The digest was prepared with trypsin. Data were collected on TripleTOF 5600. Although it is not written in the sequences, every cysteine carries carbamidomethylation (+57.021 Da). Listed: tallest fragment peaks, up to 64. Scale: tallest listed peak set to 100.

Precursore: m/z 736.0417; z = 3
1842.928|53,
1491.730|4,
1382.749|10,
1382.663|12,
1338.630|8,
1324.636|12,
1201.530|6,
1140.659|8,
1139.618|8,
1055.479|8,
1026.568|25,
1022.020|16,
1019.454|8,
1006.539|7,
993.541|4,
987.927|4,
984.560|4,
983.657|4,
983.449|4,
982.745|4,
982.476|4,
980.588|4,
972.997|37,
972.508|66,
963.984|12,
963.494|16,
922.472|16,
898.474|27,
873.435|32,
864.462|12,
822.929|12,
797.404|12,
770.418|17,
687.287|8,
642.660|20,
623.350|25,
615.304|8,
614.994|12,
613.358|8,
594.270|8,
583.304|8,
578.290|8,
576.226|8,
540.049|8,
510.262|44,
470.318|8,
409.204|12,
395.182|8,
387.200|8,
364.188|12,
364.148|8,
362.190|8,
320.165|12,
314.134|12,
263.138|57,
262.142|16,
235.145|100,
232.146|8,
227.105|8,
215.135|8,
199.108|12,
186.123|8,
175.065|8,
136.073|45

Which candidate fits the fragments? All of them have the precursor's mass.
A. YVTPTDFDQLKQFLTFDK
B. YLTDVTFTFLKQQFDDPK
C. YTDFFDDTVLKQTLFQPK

A
b and y ion matches: 16 for A, 1 for B and 1 for C.

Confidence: firm
What each peak is:
m/z 136.073: imm(Y)
m/z 199.108: internal TP
m/z 235.145: a2
m/z 262.142: y2
m/z 263.138: b2
m/z 314.134: internal PTD
m/z 364.188: b3
m/z 409.204: y3
m/z 510.262: y4
m/z 623.350: y5
m/z 770.418: y6
m/z 822.929: y13(2+)
m/z 873.435: y14(2+)
m/z 898.474: y7
m/z 963.494: y16-18(2+)
m/z 963.984: b16-18(2+)
m/z 972.508: y16(2+)
m/z 972.997: b16(2+)
m/z 1022.020: y17(2+)
m/z 1026.568: y8
m/z 1382.749: y11
m/z 1842.928: y15